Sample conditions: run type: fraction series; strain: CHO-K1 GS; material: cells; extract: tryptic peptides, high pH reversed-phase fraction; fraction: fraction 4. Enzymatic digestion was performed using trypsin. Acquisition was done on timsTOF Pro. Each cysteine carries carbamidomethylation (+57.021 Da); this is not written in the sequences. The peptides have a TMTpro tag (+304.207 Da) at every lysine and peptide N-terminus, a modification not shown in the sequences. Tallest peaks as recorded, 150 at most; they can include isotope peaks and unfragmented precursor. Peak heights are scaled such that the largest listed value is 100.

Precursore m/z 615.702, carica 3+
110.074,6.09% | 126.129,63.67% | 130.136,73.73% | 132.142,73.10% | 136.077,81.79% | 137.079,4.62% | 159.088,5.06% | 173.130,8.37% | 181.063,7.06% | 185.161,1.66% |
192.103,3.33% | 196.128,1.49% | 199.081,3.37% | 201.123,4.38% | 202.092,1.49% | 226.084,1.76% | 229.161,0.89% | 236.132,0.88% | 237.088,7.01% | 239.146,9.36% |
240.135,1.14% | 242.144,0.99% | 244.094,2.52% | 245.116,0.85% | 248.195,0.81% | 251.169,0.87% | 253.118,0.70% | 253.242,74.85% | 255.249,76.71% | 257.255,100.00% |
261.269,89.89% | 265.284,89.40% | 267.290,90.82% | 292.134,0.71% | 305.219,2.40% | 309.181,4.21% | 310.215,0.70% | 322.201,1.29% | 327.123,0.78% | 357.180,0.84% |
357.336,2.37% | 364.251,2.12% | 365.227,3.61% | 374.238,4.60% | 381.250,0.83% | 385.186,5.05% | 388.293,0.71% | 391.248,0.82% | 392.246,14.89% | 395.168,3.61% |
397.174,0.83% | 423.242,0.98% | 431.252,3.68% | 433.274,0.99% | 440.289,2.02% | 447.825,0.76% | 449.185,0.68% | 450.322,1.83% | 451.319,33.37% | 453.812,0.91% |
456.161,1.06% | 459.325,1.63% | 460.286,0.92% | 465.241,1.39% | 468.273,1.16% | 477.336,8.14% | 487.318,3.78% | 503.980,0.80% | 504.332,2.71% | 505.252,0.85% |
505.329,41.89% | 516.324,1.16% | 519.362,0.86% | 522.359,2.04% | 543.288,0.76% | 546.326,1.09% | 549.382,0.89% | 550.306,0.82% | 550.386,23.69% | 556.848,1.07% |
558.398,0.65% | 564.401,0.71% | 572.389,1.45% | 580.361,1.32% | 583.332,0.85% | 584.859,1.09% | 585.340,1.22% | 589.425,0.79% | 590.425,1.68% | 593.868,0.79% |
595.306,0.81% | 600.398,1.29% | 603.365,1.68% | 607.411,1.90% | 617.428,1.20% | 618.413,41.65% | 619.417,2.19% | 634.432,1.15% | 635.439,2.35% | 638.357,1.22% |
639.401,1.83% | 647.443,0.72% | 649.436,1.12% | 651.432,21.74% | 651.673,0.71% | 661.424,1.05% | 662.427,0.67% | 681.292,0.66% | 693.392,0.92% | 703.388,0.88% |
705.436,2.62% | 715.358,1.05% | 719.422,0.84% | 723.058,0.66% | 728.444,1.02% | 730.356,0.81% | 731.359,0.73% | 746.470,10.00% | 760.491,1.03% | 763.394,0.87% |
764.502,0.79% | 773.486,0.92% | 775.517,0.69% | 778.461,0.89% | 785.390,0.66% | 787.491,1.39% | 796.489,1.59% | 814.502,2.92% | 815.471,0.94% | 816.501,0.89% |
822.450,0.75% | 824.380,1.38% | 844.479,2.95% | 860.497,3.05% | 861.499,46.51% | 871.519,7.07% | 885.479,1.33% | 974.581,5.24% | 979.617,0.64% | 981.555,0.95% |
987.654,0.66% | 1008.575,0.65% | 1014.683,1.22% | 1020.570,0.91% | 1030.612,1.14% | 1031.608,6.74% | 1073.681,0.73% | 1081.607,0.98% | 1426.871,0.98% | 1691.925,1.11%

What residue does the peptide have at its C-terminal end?
That is lysine (K).

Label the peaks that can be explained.
| m/z | ion |
|---|---|
| 451.319 | y1 +K |
| 550.386 | y2 +V |
| 651.432 | y3 +T |
| 814.502 | y4 +Y |
| 871.519 | y5 +G |
| 392.246 | b1 +S |
| 505.329 | b2 +L |
| 618.413 | b3 +L |
| 746.470 | b4 +Q |
| 861.499 | b5 +D |
| 974.581 | b6 +L |
| 1031.608 | b7 +G |
| 796.489 | y4-18 |
| 487.318 | b2-18 |
| 600.398 | b3-18 |
| 844.479 | b5-17 |
| 364.251 | a1 |
| 477.336 | a2 |
| 136.077 | Imm-Y |
| 126.129 | tag reporter |
| 130.136 | tag reporter |
| 132.142 | tag reporter |
| 137.079 | Imm-Y M+1 |
| 619.417 | b3 M+1 |

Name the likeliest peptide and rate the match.
* SLLQDLGYTVK | high

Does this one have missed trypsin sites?
None present.

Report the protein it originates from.
Caspase-1 (I79_017574, G3I2E4), residues 188 to 198; number of other genes with the same peptide: 1.

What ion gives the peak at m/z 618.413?
m/z 618.413, ion b3, the first 3 residues (SLL), charge 1+.

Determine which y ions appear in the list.
y1, y2, y3, y4 and y5.